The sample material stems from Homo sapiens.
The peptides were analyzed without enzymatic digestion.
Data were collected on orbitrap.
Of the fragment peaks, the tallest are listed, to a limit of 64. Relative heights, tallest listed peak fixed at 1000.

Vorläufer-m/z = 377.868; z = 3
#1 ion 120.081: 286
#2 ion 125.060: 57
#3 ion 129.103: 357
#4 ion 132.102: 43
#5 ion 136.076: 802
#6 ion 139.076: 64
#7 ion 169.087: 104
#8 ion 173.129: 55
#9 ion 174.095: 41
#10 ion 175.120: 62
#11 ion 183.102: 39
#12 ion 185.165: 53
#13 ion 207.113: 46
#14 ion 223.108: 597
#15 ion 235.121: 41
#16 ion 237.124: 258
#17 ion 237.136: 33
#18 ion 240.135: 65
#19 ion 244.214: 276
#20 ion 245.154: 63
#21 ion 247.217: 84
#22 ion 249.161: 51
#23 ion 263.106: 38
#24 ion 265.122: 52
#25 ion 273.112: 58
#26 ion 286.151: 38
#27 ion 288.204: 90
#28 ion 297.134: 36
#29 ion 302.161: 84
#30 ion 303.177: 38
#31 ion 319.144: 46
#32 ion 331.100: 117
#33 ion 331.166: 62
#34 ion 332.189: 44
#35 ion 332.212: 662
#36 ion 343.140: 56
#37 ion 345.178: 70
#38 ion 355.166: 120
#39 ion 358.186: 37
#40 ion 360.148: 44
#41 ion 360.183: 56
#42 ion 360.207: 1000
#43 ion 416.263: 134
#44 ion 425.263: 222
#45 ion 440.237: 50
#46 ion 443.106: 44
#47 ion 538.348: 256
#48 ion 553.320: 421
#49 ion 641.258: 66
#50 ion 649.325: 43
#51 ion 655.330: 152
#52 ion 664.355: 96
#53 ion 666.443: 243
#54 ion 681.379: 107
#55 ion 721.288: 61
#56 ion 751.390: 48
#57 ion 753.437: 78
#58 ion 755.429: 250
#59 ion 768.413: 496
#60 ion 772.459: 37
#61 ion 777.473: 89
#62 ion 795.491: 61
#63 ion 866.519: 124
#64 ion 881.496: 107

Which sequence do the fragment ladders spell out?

With m/z 377.868 and charge 3+, the precursor has a neutral mass of 1130.582 Da.

The y ions, taken from the C-terminus, build up from water plus a proton (19.018):
y1 132.102: +113.084 = L/I
y2 288.204: +156.102 = R
y3 416.263: +128.059 = Q
y4 553.320: +137.057 = H
y5 681.379: +128.059 = Q
y6 768.413: +87.034 = S
y7 881.496: +113.083 = L/I
How far from the last y ion to MH+? 250.09 = possibly C + F, or S + Y (order not shown)

Combined: <250.09>LSQHQRL. These steps give only the mass of each gap. Any L could be I.

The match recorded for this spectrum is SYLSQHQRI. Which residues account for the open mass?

SY weighs 250.095, for the gap of 250.09.
Whole peptide: calculated 1130.583 Da, measured 1130.582.

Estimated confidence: very high, 99%
Marked peaks: {"y(1)+": 132.102, "immonium Y": 136.076, "a(2)+": 223.108, "y(2)+": 288.204, "y(3)+": 416.263, "y(4)+": 553.320, "y(5)-NH3+": 664.355, "y(5)+": 681.379, "y(6)-NH3+": 751.390, "y(6)+": 768.413, "y(7)+": 881.496}